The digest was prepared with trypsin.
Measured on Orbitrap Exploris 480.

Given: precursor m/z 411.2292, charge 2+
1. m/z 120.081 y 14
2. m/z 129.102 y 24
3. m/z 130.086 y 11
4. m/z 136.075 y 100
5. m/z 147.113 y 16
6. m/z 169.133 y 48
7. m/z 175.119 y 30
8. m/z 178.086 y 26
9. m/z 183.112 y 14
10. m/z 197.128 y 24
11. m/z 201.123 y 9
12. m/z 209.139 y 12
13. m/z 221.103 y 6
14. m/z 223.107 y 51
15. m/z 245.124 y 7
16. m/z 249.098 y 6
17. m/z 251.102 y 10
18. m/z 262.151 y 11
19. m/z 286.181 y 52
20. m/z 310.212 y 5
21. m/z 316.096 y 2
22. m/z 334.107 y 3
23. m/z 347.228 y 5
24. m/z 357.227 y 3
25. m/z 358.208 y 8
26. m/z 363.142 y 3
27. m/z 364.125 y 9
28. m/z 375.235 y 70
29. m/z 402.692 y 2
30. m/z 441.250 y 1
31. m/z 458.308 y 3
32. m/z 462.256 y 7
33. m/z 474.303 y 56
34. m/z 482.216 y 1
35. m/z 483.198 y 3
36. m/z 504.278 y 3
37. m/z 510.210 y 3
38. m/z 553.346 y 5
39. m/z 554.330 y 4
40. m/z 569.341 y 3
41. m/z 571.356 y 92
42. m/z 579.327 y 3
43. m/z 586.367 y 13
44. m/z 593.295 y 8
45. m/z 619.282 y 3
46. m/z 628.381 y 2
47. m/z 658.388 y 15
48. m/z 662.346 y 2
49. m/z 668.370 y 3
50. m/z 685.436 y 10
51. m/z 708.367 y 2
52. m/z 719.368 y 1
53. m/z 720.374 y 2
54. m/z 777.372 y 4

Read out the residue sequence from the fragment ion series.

The precursor at m/z 411.2292, charge 2+, has a neutral mass of 820.444 Da.

y ladder from the C-terminus, baseline water + proton = 19.018:
y1 175.119: +156.101 = R
y2 262.151: +87.032 = S
y3 375.235: +113.084 = L/I
y4 474.303: +99.068 = V
y5 571.356: +97.053 = P
y6 658.388: +87.032 = S
From the final y ion to the whole peptide (MH+): 163.06 = Y

Matched to YSPVLSR, 820.444 Da calc. The steps do not tell L from I, so the letters chosen there are not shown by the ladders.

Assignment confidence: 99%
Fragment annotation: Y immonium 136.08; y5 571.36; y3 375.24; y4 474.30; y5++ 286.18; a2 223.11; internal PV-CO 169.13; y1 175.12; internal PV 197.13; y6 658.39; internal LS-H2O 183.11; y2 262.15; b2 251.10; internal LS 201.12; y3-NH3 358.21; y2-NH3 245.12; y5-H2O 553.35; internal PVL 310.21; y5-NH3 554.33; y3-H2O 357.23